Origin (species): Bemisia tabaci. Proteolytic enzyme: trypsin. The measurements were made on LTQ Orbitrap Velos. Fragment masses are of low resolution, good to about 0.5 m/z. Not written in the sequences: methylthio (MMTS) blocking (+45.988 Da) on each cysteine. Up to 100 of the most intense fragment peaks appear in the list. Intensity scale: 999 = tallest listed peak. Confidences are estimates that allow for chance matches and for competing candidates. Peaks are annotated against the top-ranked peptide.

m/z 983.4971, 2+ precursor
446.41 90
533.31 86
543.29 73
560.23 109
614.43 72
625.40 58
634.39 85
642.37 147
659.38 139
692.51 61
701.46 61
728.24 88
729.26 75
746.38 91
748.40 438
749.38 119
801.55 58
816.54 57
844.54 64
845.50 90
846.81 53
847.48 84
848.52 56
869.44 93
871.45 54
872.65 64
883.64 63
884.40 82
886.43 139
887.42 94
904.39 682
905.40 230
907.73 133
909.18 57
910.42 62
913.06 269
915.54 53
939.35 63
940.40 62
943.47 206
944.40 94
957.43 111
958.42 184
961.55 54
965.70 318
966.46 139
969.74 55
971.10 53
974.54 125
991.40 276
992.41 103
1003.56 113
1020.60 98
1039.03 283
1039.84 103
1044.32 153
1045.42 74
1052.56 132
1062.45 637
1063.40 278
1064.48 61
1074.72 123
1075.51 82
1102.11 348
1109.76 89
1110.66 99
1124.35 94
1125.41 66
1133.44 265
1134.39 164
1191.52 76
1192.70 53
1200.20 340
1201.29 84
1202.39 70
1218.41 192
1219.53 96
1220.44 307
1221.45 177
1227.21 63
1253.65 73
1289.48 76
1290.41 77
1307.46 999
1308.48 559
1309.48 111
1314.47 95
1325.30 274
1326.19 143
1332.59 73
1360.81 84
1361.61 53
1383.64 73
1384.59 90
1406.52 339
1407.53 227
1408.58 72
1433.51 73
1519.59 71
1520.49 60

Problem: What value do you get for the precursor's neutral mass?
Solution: 1964.980 Da, the result of (m/z minus 1.00728) times 2.

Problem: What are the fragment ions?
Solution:
  1307.46 y14
  904.39 y9 or b9
  1062.45 y11
  1308.48 y14 isotope
  748.40 y7
  1406.52 y15
  1220.44 y13
  1063.40 y11 isotope
  991.40 y10
  1133.44 y12
  1407.53 y15 isotope
  1218.41 b13
  958.42 b10-NH3
  1221.45 y13 isotope
  1134.39 y12 isotope
  659.38 b6
  886.43 b9-H2O or y9-H2O
  974.54 p-H2O^2+
  749.38 y7 isotope
  957.43 b10-H2O
  560.23 b5
  992.41 y10 isotope
  1219.53 b13 isotope
  1314.47 b14-H2O
  746.38 b7
  728.24 b7-H2O
  533.31 y5
  634.39 y6
  847.48 y8
  1289.48 y14-H2O
  1433.51 b15
  1332.59 b14
  543.29 b5-NH3
  848.52 y8 isotope

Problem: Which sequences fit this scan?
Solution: FGQNLVSSAASGVNTSGLEK (very high, 99%)

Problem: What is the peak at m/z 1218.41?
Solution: The peak at m/z 1218.41 comes from b13, that is, the first 13 residues (FGQNLVSSAASGV), charge 1+.

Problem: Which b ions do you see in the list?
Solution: b5, b6, b7, b13, b14 and b15.

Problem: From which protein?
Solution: Dystonin (BEMITA_LOCUS4293, A0A9P0A7J0), residues 5254 to 5273.

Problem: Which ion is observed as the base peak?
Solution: m/z 1307.46 is assigned as y14, that is, the last 14 residues (SSAASGVNTSGLEK), charge 1+.